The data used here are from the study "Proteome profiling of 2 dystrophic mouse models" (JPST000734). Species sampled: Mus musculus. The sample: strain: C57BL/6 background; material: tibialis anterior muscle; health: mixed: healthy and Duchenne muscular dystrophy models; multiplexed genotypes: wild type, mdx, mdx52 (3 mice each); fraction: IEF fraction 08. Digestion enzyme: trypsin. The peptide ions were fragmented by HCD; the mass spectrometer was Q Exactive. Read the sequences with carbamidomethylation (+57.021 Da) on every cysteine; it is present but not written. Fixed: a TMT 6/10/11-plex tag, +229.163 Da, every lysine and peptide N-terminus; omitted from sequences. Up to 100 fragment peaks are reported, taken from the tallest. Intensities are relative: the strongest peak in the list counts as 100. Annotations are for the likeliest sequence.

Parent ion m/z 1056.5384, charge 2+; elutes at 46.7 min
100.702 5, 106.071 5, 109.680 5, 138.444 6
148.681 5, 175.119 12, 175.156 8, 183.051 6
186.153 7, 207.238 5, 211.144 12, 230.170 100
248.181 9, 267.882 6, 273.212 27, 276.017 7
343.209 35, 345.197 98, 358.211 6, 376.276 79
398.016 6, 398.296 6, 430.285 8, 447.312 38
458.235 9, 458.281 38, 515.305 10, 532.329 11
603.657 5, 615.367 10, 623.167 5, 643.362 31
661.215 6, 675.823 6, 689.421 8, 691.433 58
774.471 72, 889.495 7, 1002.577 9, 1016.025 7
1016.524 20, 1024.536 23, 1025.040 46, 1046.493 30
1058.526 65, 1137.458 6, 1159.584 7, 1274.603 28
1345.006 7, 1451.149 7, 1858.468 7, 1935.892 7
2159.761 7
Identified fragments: 230.17: intact tag; 345.20: b1; 376.28: y1; 430.29: a2; 447.31: y2; 458.28: b2; 515.31: b3; 615.37: a4; 643.36: b4; 691.43: y4; 774.47: y5-CH4SO; 889.50: y6-CH4SO; 1002.58: y7-CH4SO; 1024.54: precursor-CH4SO++; 1025.04: precursor-CH4SO++ isotope; 1046.49: b8; 1159.58: b9; 1274.60: b10
Potential peptides: {"DLGQSNSDLDM(ox)PFAK": 0.99}
Mods: oxidation on M11; Molecular formula: C85[13C]8H148N20[15N]2O31S; Calculated mass: 2111.0611 Da; Explained intensity: 66%; Bonds covered: 10 of 14; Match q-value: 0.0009; Source protein: Liprin-beta-1 (Ppfibp1, Q8C8U0); Position in protein: 591-605; Organism: Mus musculus; Neutral mass: 2111.062 Da